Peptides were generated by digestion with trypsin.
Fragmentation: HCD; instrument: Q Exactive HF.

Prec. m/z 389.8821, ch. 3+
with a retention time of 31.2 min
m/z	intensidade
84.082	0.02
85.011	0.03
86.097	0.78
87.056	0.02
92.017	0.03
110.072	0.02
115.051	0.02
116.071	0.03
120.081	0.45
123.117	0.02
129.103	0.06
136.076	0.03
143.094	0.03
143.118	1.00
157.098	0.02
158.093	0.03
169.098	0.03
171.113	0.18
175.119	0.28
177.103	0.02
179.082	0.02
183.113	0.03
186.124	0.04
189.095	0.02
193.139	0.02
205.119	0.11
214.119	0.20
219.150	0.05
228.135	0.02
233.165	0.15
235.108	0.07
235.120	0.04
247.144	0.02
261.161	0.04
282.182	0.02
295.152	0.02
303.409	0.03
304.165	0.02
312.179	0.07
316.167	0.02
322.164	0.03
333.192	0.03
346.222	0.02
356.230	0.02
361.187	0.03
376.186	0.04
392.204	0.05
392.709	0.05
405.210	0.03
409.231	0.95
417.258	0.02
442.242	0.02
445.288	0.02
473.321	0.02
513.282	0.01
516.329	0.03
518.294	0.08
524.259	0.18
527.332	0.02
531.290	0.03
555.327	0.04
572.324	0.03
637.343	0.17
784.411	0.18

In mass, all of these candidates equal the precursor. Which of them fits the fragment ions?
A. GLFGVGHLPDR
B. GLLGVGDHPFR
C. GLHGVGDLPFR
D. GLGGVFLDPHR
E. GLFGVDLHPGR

Option D: GLGGVFLDPHR.

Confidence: firm
Annotated peaks:
143.118: a_2+
409.231: y_3+
86.097: immonium L/I
120.081: immonium F
175.119: y_1+
214.119: int GGV
524.259: y_4+
784.411: y_6+
171.113: b_2+
637.343: y_5+
233.165: int FL-CO
205.119: y_3++
312.179: y_2+
129.103: int GV-CO
392.709: y_6++
219.150: int VF-CO
392.204: y_3-NH3+
261.161: int FL
376.186: int FLD
235.120: int PH
361.187: int GGVF
531.290: b_6+
158.093: y_1-NH3+
228.135: b_3+
247.144: int VF
442.242: y_7++
304.165: int GVF
295.152: y_2-NH3+
115.051: int GG
157.098: int GV
110.072: immonium H
87.056: int GG-CO
513.282: b_6-H2O+